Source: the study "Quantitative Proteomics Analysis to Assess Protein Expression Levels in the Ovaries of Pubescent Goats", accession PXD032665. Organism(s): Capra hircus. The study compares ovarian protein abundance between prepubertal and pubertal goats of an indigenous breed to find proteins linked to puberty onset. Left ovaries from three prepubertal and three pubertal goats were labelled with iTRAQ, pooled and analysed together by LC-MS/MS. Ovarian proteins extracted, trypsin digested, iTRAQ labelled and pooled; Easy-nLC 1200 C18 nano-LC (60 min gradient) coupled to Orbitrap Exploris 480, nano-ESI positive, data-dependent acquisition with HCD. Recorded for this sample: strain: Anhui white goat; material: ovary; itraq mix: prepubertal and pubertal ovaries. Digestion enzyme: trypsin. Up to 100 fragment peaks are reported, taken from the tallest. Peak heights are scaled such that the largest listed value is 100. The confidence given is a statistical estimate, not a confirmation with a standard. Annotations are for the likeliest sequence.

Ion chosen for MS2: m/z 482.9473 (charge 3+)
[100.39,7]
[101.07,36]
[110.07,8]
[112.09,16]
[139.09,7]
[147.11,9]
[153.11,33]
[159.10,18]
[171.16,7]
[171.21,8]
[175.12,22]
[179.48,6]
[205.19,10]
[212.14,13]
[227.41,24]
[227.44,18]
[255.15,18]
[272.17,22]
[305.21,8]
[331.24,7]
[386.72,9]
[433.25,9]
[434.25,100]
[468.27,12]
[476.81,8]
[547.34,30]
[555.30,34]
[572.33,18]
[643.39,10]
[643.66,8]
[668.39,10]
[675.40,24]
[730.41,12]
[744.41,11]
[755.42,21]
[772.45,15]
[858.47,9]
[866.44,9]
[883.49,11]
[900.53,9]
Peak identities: {"y1": 175.12, "y2": 272.17, "y5": 572.33, "y7": 772.45, "y7²⁺": 386.72, "b1": 434.25, "b2": 547.34, "b3": 675.40, "y2-NH3": 255.15, "y4-NH3": 468.27, "y5-NH3": 555.30, "y6-NH3": 668.39, "y7-NH3": 755.42, "y8-NH3": 883.49, "b4-H2O": 744.41, "b5-NH3": 858.47, "immonium Q": 101.07, "immonium R-NH3": 112.09}
Matches:
  (itraq8)-EIQSLSGRPR - 0.99
PTMs: an iTRAQ 8-plex tag on the N-terminus
Monoisotopic mass: 1445.8257 Da
Explained intensity: 63%
Cleavages seen: 6 of 9
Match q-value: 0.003
Precursor neutral mass: 1445.820 Da